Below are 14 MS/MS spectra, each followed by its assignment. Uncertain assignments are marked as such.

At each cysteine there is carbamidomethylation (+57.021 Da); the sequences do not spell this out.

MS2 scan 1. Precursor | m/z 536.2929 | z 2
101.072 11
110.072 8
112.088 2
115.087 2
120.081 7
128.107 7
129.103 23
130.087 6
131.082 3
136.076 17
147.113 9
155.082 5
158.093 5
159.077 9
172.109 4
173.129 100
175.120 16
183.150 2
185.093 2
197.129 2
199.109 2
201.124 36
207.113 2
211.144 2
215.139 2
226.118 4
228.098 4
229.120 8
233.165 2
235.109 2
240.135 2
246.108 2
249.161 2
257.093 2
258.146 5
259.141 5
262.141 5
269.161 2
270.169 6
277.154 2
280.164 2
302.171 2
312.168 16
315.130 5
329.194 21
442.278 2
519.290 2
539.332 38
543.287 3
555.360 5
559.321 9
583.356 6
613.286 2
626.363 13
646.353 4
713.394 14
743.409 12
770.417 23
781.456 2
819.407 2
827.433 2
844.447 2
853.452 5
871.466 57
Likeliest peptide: TVTGSSPLPGR
Estimated probability: 99%
Calculated mass: 1070.5720 Da
Order not shown by the fragments: T1-V2, P9-G10
Peak identities: imm. R-NH3 112.088 | internal-TG-CO 131.082 | internal-PG 155.082 | y1-NH3 158.093 | internal-TG 159.077 | a2 173.129 | y1 175.120 | internal-PL-CO 183.150 | internal-SP 185.093 | b2 201.124 | internal-PL 211.144 | internal-TGS-H2O 228.098 | internal-VTG-H2O 240.135 | internal-TGS 246.108 | internal-VTG 258.146 | y5 2+ 270.169 | b3 302.171 | y3-NH3 312.168 | y3 329.194 | y4 442.278 | y5 539.332 | y6 626.363 | y7 713.394 | y8 770.417 | y9-H2O 853.452 | y9 871.466

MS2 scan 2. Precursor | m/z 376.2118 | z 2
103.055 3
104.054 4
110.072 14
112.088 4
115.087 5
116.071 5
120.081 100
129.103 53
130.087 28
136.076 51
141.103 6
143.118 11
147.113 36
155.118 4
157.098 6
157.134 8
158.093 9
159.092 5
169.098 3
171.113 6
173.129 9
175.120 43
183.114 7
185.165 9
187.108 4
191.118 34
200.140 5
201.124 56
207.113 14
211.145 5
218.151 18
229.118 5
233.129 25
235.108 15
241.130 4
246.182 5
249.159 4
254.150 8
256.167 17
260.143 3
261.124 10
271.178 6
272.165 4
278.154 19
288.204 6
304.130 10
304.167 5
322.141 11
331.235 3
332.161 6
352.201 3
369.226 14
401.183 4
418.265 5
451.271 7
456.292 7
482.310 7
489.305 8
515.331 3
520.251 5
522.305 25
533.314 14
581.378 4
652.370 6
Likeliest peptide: AFGVVMK
Estimated probability: 85%
Calculated mass: 750.4098 Da
Order not shown by the fragments: A1-F2, G3-V5
Peak identities: imm. M 104.054 | imm. F 120.081 | y1-H2O 129.103 | y1-NH3 130.087 | y1 147.113 | a2 191.118 | internal-GVV 256.167 | y2-H2O 260.143 | y2-NH3 261.124 | y2 278.154 | internal-FGV 304.167 | y5 533.314

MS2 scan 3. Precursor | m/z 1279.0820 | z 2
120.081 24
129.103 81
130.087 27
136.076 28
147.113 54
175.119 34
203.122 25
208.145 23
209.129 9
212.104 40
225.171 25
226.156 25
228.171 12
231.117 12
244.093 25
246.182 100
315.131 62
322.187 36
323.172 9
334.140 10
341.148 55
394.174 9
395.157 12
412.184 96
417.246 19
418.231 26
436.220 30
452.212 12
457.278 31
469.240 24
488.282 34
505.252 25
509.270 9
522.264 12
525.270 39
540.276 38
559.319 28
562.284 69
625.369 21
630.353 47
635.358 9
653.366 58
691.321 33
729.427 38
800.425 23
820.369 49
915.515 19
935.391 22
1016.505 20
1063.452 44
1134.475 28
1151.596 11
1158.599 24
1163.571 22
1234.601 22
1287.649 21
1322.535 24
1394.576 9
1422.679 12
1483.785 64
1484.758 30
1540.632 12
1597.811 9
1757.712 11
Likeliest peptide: MVYSTCSMNPVENESVVAAAIER
Estimated probability: 90%
Calculated mass: 2556.1658 Da
Order not shown by the fragments: M1-V2, S4-M8, P10-V11, N13-E14, S15-V16, I21-E22
Peak identities: imm. Y 136.076 | y1 175.119 | a2 203.122 | b2 231.117 | b3 394.174 | y3 417.246 | y4 488.282 | y5 559.319 | y6 630.353 | y7 729.427 | y9 915.515 | y11 1158.599 | y12 1287.649 | y14 1483.785 | y15 1597.811
Likely also present: KPNEAIFSEFAGMAGADEEGSGDVK/2 at m/z 1278.58, with y1 147.113 | b2 226.156 | y2 246.182 | y4 418.231 | b4 469.240 | b5 540.276 | y6 562.284 | y7 691.321 | b7 800.425 | y8 820.369 | y9 935.391 | b9 1016.505 | y11 1063.452 | b10 1163.571 | b11 1234.601 | b13 1422.679

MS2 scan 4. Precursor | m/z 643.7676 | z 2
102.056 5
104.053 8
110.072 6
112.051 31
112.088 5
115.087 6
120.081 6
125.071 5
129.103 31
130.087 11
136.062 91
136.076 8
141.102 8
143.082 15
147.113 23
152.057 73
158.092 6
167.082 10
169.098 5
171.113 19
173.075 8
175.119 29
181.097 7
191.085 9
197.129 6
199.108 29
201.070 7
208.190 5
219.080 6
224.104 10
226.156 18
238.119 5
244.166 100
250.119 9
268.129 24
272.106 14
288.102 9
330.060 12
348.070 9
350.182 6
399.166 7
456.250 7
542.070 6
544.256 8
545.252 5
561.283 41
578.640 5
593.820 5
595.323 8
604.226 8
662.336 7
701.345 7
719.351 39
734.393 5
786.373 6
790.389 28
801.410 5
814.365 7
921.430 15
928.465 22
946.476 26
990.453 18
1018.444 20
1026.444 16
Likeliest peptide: TPS[Phospho]MAGTPASMR
Estimated probability: 98%
Calculated mass: 1285.5196 Da
Order not shown by the fragments: T1-P2, P8-M11
Peak identities: imm. M 104.053 | imm. R-NH3 112.088 | y1-NH3 158.092 | a2 171.113 | y1 175.119 | b2-H2O 181.097 | b2 199.108 | b3-H3PO4 268.129 | b4-H3PO4 399.166 | y5-NH3 544.256 | y5 561.283 | y6 662.336 | y7-H2O 701.345 | y7 719.351 | y8 790.389 | y9 921.430 | y10-H3PO4 990.453

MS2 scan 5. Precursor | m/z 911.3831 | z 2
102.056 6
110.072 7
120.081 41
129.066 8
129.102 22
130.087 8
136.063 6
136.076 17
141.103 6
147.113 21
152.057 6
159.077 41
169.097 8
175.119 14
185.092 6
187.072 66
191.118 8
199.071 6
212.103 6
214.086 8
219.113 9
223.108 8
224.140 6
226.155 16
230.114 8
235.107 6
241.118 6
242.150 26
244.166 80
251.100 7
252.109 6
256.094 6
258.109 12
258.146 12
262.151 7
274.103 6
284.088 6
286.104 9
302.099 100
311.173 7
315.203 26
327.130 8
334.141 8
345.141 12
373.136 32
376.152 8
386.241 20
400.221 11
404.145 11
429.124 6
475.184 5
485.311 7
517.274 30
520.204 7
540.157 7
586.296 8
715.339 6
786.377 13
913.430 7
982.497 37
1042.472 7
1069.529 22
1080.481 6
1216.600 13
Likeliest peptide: AGESYFSPVAES[Phospho]PASSR
Estimated probability: 90%
Calculated mass: 1820.7618 Da
Order not shown by the fragments: A1-G2, Y5-S7, P8-S12, P13-S15
Peak identities: imm. E 102.056 | imm. F 120.081 | b2 129.066 | imm. Y 136.076 | y1 175.119 | a3 230.114 | internal-GES-H2O 256.094 | b3 258.109 | y2 262.151 | internal-GES 274.103 | b4-H2O 327.130 | b4 345.141 | y5 517.274 | y6-H3PO4 586.296 | y7-H3PO4 715.339 | y8-H3PO4 786.377 | y10-H3PO4 982.497 | y11-H3PO4 1069.529 | y10 1080.481 | y12-H3PO4 1216.600

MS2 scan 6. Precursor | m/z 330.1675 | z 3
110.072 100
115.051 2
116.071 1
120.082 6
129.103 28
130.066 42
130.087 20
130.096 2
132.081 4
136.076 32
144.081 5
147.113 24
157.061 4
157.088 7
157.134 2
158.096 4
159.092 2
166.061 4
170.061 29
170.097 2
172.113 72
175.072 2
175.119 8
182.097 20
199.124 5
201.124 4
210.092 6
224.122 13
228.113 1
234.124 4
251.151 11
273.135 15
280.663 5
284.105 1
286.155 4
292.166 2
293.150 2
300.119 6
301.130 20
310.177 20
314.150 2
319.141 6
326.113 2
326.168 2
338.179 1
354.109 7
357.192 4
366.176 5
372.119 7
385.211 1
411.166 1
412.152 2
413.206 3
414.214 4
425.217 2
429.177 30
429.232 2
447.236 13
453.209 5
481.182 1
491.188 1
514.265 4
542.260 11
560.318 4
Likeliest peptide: NAQDLNSAR
Estimated probability: 30%
Runners-up: NAQDNLSAR, 25%
Two adjacent residues could be the other way round.
Peak identities, taking the likeliest candidate: a2 158.096 | y1 175.119 | y4 2+ 224.122 | y5 2+ 280.663 | a3 286.155 | b3 314.150 | y6 2+ 338.179 | b4-H2O 411.166 | b4-NH3 412.152 | b4 429.177 | y4-H2O 429.232 | y4 447.236 | a5 514.265 | b5 542.260 | y5 560.318

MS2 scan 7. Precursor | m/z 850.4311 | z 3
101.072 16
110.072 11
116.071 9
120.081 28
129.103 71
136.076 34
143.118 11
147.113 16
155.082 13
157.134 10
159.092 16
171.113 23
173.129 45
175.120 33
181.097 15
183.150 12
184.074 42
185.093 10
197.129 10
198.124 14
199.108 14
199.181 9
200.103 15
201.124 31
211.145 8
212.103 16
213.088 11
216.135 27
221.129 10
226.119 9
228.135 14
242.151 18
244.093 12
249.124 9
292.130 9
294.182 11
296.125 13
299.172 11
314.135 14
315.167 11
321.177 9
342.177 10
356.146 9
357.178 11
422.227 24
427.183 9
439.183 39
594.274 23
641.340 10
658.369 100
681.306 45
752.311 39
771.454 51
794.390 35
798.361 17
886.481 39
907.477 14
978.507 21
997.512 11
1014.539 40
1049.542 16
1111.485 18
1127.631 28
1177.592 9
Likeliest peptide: GSSKPPEDPTDPTLLQDIPSWLR
Estimated probability: 90%
Calculated mass: 2548.2809 Da
Order not shown by the fragments: G1-E7, P9-D11, P12-L14, P19-L22
Peak identities: imm. Q 101.072 | imm. W 159.092 | y1 175.120 | internal-DPT-H2O 296.125 | internal-DPT 314.135 | y5-NH3 2+ 321.177 | b7 2+ 342.177 | internal-LQD 357.178 | internal-PPED 439.183 | y5-NH3 641.340 | y5 658.369 | y6 771.454 | b8 798.361 | y7 886.481 | y8-NH3 997.512 | y8 1014.539 | b11 1111.485 | y9 1127.631

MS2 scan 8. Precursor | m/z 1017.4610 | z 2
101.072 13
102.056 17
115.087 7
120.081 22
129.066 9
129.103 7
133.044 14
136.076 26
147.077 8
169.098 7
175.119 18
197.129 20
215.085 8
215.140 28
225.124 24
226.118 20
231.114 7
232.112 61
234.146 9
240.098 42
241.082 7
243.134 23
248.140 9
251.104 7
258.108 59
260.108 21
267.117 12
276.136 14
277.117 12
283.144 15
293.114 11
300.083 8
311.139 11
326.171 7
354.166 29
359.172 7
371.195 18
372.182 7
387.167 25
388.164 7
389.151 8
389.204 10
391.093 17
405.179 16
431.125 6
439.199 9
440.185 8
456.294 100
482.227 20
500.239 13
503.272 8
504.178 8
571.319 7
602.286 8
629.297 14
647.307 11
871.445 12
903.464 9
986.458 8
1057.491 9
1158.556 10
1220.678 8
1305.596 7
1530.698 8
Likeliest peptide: CVEDPQFTADYHDPALR
Estimated probability: 90%
Calculated mass: 2032.8949 Da
Order not shown by the fragments: C1-V2, P5-F7, Y11-H12, P14-L16
Peak identities: imm. Q 101.072 | imm. E 102.056 | imm. F 120.081 | a1 133.044 | imm. Y 136.076 | y1 175.119 | a2 232.112 | b2 260.108 | b3 389.151 | y4 456.294 | b4 504.178 | y5 571.319 | y7 871.445 | y8 986.458 | y9 1057.491 | y10 1158.556

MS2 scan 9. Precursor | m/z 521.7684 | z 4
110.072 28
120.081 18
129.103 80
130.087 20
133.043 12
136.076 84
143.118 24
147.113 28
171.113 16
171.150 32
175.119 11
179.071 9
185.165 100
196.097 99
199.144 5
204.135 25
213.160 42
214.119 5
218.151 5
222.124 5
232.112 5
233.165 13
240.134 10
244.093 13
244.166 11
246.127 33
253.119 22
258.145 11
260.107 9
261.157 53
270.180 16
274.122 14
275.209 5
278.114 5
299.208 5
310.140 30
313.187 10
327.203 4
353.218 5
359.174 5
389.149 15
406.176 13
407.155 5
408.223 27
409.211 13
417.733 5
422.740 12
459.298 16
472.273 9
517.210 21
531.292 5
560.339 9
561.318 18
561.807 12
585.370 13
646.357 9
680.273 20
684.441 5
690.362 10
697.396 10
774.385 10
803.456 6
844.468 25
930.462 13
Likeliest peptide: CIDQYIAVSSLHHTPSKK
Estimated probability: 99%
Calculated mass: 2083.0521 Da
Order not shown by the fragments: C1-I2, A7-L11, P15-S16
Peak identities: imm. H 110.072 | y1-H2O 129.103 | y1-NH3 130.087 | a1 133.043 | imm. Y 136.076 | y1 147.113 | internal-AVS-H2O 240.134 | a2 246.127 | internal-AVS 258.145 | b2 274.122 | y2 275.209 | internal-PSK 313.187 | b3 389.149 | internal-DQY 407.155 | y7 2+ 417.733 | y4 459.298 | b4 517.210 | y5 560.339 | y12 2+ 646.357 | b5 680.273 | y6 697.396

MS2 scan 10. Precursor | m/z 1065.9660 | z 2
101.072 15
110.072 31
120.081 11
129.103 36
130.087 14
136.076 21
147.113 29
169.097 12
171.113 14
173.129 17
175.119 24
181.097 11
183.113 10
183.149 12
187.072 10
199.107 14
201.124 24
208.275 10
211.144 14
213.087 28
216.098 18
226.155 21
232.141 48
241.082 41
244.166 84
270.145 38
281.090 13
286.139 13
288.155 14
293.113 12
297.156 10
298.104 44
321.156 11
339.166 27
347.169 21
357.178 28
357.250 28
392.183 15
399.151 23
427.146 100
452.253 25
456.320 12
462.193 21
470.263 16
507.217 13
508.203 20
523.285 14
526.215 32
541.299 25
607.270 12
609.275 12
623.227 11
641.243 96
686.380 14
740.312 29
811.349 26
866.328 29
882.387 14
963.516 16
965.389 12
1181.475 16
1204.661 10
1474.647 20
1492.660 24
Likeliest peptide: SISS[Phospho]LAPTISEVGTMDDDGR
Estimated probability: 80%
Runners-up: S[Phospho]ISSLAPTISEVGTMDDDGR, 15%; SIS[Phospho]SLAPTISEVGTMDDDGR, 5%
These differ only in where the modification sits.
Peak identities, taking the likeliest candidate: a2 173.129 | y1 175.119 | b2-H2O 183.113 | b2 201.124 | y2 232.141 | b3-H2O 270.145 | internal-EVG 286.139 | b3 288.155 | y3 347.169 | b4-H3PO4 357.178 | y4 462.193 | b5-H3PO4 470.263 | b6-H3PO4 541.299 | y8 866.328 | y9 965.389 | y11 1181.475 | y14-H2O 1474.647 | y14 1492.660

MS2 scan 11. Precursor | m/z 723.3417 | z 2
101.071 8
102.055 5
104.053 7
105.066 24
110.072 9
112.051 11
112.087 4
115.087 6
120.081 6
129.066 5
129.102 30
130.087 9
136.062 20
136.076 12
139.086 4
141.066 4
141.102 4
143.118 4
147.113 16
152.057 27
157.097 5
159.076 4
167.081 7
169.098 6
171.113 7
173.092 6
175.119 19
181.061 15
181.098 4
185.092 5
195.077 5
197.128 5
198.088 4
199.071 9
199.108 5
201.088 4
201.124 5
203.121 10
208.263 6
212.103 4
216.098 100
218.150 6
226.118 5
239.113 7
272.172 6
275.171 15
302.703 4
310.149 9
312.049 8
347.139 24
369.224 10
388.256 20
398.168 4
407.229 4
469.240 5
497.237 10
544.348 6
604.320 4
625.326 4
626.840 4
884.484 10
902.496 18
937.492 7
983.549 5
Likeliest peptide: SQMVS[Phospho]STTGVLGAK
Estimated probability: 45%
Runners-up: SQMVSS[Phospho]TTGVLGAK, 35%; SQMVSST[Phospho]TGVLGAK, 10%
These differ only in where the modification sits.
Peak identities, taking the likeliest candidate: imm. Q 101.071 | imm. M 104.053 | y1-H2O 129.102 | y1-NH3 130.087 | y1 147.113 | b2-H2O 198.088 | b2-NH3 199.071 | y2-NH3 201.124 | b2 216.098 | y2 218.150 | y3 275.171 | b3 347.139 | y4 388.256 | y6 544.348 | y10-H3PO4 902.496

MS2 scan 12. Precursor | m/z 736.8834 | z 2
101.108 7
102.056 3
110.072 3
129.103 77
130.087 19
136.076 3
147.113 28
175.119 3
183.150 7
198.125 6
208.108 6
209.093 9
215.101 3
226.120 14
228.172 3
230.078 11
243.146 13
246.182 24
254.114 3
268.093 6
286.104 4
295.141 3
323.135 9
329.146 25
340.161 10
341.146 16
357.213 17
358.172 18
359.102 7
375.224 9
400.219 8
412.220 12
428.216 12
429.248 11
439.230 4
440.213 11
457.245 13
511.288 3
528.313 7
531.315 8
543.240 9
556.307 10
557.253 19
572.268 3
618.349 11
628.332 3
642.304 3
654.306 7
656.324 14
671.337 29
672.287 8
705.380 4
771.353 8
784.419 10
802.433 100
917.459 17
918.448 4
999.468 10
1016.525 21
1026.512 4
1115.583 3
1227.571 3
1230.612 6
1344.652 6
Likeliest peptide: KNDVVDPSSGVEVK
Estimated probability: 99%
Calculated mass: 1471.7518 Da
Order not shown by the fragments: none
Peak identities: a1 101.108 | imm. E 102.056 | y1-H2O 129.103 | y1-NH3 130.087 | y1 147.113 | internal-DV 215.101 | b2-NH3 226.120 | y2-H2O 228.172 | internal-ND 230.078 | b2 243.146 | y2 246.182 | internal-NDV 329.146 | b3-H2O 340.161 | b3-NH3 341.146 | y3-H2O 357.213 | b3 358.172 | y3 375.224 | b8 2+ 428.216 | a4 429.248 | b4-H2O 439.230 | b4-NH3 440.213 | b4 457.245 | a5 528.313 | y5 531.315 | b5 556.307 | y6 618.349 | b6-NH3 654.306 | b6 671.337 | y7 705.380 | y8-H2O 784.419 | y8 802.433 | y9 917.459 | b10 999.468 | y10 1016.525 | y11 1115.583 | b12 1227.571 | y12 1230.612 | y13 1344.652

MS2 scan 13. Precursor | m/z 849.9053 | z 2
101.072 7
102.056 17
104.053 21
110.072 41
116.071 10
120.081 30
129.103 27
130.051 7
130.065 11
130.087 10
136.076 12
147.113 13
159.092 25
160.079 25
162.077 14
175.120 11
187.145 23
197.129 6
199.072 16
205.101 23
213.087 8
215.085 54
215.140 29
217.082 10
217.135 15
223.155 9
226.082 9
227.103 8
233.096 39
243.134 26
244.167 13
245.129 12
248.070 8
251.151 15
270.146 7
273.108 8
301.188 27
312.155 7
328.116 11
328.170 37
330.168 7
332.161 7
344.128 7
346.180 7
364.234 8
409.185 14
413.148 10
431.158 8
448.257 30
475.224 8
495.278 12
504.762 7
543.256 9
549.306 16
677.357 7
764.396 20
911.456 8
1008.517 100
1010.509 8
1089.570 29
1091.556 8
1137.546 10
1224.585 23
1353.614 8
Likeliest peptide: MTIESEPFSQTFGPK
Estimated probability: 99%
Calculated mass: 1697.7971 Da
Order not shown by the fragments: M1-T2, S5-E6
Peak identities: imm. Q 101.072 | imm. E 102.056 | imm. M 104.053 | imm. F 120.081 | y1-H2O 129.103 | y1-NH3 130.087 | y1 147.113 | internal-TI-CO 187.145 | internal-TI-H2O 197.129 | internal-ES-H2O 199.072 | a2 205.101 | b2-H2O 215.085 | internal-TI 215.140 | internal-ES 217.082 | internal-PF-CO 217.135 | internal-EP 227.103 | b2 233.096 | internal-IE 243.134 | y2 244.167 | internal-PF 245.129 | y3 301.188 | internal-IES-H2O 312.155 | b3-H2O 328.170 | internal-IES 330.168 | internal-PFS 332.161 | b3 346.180 | y4 448.257 | b4 475.224 | y9 2+ 504.762 | y5 549.306 | y6 677.357 | y7 764.396 | y8 911.456 | y9 1008.517 | y11 1224.585

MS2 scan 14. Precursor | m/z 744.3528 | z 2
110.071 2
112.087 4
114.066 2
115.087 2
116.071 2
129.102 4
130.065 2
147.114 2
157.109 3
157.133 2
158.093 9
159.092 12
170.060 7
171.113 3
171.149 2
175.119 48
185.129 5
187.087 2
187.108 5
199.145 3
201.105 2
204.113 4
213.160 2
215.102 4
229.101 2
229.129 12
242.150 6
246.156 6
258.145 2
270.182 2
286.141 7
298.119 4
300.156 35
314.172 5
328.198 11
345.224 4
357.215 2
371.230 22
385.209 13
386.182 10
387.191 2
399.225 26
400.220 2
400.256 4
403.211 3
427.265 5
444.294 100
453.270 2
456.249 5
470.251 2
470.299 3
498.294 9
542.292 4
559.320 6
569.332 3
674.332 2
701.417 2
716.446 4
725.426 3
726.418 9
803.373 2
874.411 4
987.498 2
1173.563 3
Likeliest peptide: WQGEIAENCPGVK
Estimated probability: 90%
Calculated mass: 1486.6875 Da
Order not shown by the fragments: W1-Q2, G3-E4, N8-C9, P10-V12
Peak identities: y1-H2O 129.102 | y1 147.114 | imm. W 159.092 | b2-NH3 298.119 | y4 400.256 | y6 674.332 | y7 803.373 | y8 874.411 | y9 987.498 | y11 1173.563

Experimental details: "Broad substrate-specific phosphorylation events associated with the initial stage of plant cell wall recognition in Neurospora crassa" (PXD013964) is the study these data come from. Derived from Neurospora crassa. Digestion was done with trypsin. What were the spectra measured on? Q Exactive.